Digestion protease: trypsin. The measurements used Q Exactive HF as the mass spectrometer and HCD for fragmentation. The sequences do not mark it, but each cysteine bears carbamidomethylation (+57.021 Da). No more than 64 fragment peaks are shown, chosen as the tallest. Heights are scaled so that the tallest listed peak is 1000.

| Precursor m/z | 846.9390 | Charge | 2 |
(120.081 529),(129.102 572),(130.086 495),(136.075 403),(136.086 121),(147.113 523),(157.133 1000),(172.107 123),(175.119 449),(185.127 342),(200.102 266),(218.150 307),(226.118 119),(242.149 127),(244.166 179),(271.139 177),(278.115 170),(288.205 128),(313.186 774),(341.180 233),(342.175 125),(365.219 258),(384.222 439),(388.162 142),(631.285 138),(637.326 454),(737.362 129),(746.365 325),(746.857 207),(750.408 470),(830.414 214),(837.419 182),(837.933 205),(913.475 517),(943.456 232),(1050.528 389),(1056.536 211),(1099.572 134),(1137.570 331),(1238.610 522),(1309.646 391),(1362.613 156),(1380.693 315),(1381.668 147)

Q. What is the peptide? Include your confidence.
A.
1. AIQAATSHYLGTNFAK 0.99

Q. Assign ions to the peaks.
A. 147.113 (y1); 218.150 (y2); 365.219 (y3); 637.326 (y6); 750.408 (y7); 913.475 (y8); 1050.528 (y9); 1137.570 (y10); 1238.610 (y11); 1309.646 (y12); 1380.693 (y13); 185.127 (b2); 313.186 (b3); 384.222 (b4); 943.456 (b9); 1056.536 (b10); 129.102 (y1-H2O); 130.086 (y1-NH3); 746.365 (y14-NH3²⁺); 157.133 (a2); 837.933 (precursor-H2O²⁺); 172.107 (QA-CO internal); 200.102 (QA internal); 242.149 (IQ internal); 271.139 (QAA internal); 388.162 (SHY internal); 120.081 (imm F); 136.075 (imm Y)